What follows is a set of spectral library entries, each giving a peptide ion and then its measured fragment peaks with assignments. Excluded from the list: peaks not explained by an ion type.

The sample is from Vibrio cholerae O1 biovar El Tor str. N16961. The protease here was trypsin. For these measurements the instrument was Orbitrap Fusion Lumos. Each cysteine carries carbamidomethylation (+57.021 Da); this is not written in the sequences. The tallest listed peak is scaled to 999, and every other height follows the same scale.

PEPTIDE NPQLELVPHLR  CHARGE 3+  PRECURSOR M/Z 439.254
110.07	135	imm(H)
175.12	333	y1
261.66	405	y4++
288.20	290	y2
425.26	169	y3
468.24	77	int PQLE
522.32	999	y4
621.39	80	y5
734.47	74	y6
863.51	71	y7
Estimated confidence: 99%

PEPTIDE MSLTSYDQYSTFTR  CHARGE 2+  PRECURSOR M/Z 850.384
104.05	136	imm(M)
136.08	121	imm(Y)
173.13	161	int SL-CO
175.12	194	y1
187.14	85	int LT-CO
191.09	216	a2
197.13	78	int LT-H2O
201.07	248	b2-H2O
201.12	115	int SL
215.14	144	int LT
219.08	355	b2
276.17	97	y2
284.16	163	int SLT-H2O
302.17	117	int SLT
314.15	438	b3-H2O
332.16	94	b3
415.20	86	b4-H2O
423.24	112	y3
433.22	80	b4
524.29	156	y4
611.32	390	y5
774.38	390	y6
776.36	115	y13-NH3++
885.41	189	y7-NH3
902.44	782	y7
1000.45	79	y8-NH3
1017.47	794	y8
1180.53	670	y9
1249.55	95	y10-H2O
1267.56	999	y10
1368.61	714	y11
1481.69	104	y12
Estimated confidence: 99%

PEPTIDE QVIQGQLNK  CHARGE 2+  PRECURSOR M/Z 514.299
101.07	163	a1
129.10	429	y1-H2O
130.09	81	y1-NH3
147.11	188	y1
186.09	94	int QG
200.14	795	a2
210.12	289	b2-H2O
211.11	82	b2-NH3
228.13	380	b2
242.15	217	int IQ
244.13	103	y2-NH3
261.16	395	y2
314.15	100	int QGQ
323.21	121	b3-H2O
324.19	160	b3-NH3
341.22	109	b3
374.24	191	y3
400.74	82	y7++
427.23	101	int IQGQ
451.27	91	b4-H2O
505.29	984	parent-H2O++
559.32	888	y5
636.35	203	b6-H2O
670.35	530	y6-NH3
687.38	557	y6
749.43	131	b7-H2O
800.46	999	y7
Estimated confidence: 99%